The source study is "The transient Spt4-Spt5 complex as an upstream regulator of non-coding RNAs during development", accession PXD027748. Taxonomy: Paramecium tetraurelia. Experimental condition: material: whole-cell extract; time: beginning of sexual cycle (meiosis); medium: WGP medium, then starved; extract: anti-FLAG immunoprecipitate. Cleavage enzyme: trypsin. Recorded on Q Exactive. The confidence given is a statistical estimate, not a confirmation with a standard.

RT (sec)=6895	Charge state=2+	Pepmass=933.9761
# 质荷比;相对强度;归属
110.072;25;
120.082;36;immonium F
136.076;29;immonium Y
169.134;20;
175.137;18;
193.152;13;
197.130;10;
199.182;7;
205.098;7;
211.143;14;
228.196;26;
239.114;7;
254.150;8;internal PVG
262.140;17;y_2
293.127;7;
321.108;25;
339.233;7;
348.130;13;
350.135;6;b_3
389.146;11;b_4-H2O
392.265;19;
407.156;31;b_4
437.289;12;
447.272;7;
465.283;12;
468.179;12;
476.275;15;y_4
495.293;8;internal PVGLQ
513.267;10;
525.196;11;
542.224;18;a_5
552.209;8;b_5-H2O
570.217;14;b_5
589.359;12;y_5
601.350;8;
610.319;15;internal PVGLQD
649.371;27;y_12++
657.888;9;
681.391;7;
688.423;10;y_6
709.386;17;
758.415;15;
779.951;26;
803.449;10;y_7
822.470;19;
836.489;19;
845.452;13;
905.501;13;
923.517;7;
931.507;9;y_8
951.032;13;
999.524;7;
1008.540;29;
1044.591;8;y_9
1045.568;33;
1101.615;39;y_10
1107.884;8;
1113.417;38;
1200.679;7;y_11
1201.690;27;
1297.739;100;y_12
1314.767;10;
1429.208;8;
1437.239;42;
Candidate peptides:
1. SDFGYPVGLQDVITIDK [99%]